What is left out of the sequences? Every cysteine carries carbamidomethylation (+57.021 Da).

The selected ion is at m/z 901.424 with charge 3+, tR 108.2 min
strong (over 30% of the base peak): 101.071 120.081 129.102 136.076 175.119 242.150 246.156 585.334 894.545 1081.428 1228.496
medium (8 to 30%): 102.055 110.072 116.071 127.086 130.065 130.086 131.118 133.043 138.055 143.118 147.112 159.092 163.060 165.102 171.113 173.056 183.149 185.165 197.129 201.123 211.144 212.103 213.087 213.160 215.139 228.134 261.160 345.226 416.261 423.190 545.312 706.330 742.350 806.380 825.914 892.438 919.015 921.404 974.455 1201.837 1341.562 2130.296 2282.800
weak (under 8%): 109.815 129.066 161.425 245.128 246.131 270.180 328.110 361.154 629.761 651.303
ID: LQTGFTENEVLQIFCDTCEAVAR via the M+1 peak 0.50; LQTGFTEN(+0.98)EVLQIFCDTCEAVAR 0.25; LQTGFTENEVLQ(+0.98)IFCDTCEAVAR 0.15
Protein's organism: Homo sapiens
Labelled peaks for the first candidate: immonium Q at 101.071, immonium E at 102.055, immonium F at 120.081, immonium C(cam) at 133.043, y1 at 175.119, b2 at 242.150, y2 at 246.156, y3 at 345.226, y4 at 416.261, y5 at 545.312, y7 at 806.380, y8 at 921.404, y9 at 1081.428, y10 at 1228.496

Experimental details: Biological source: Homo sapiens. Sample details: material: exosomes. Digestion enzyme: trypsin. The data were collected using HCD fragmentation.